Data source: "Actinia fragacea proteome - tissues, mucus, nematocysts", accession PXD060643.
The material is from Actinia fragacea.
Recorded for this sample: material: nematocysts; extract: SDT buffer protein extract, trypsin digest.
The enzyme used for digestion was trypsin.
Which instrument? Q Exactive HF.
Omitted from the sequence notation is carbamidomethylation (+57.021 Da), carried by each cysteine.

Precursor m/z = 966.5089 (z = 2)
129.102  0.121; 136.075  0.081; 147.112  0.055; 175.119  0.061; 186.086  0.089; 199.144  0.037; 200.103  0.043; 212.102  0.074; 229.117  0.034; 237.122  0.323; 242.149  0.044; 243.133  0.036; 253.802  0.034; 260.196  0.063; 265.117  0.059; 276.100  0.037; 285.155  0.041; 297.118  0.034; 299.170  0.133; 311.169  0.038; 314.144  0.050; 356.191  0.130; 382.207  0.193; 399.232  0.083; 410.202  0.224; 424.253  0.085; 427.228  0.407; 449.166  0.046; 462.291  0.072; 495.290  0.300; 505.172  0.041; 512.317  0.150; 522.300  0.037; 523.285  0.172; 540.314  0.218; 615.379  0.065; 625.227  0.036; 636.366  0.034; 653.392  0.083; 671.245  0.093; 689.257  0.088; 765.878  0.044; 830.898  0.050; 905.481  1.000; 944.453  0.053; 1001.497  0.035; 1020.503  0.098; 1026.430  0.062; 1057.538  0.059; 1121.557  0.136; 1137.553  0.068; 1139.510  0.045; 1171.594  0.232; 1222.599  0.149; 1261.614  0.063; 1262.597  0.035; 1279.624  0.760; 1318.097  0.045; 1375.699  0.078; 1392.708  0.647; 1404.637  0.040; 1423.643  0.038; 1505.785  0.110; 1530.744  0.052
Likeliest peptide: AGLNAIIGTTDPNATYIAR
Reliability: secure, 99%
Modifications: none | Chemical formula: C84H138N24O28 | Calculated monoisotopic mass: 1931.0112 Da | Mass error: -4.1 ppm | Intensity explained: 69% | Cleavages seen: 11 of 18 | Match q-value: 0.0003 | From protein: Uncharacterized protein LOC116302014 (LOC116302014, A0A6P8IJH7) | Stretches of unproven order: A1-L3, P12-T15, Y16-A18
Annotated peaks: 136.075 -> imm(Y), 175.119 -> y1, 186.086 -> internal-NA, 212.102 -> internal-PN, 237.122 -> internal-TY-28, 242.149 -> b3, 265.117 -> internal-TY, 285.155 -> internal-GLN, 299.170 -> internal-LNA, 356.191 -> b4, 399.232 -> a5, 410.202 -> b5-17, 427.228 -> b5, 512.317 -> a6, 522.300 -> y4, 523.285 -> b6-17, 540.314 -> b6, 636.366 -> b7-17, 653.392 -> b7, 905.481 -> y8, 1020.503 -> y9, 1121.557 -> y10, 1222.599 -> y11, 1261.614 -> y12-18, 1262.597 -> y12-17, 1279.624 -> y12, 1392.708 -> y13, 1505.785 -> y14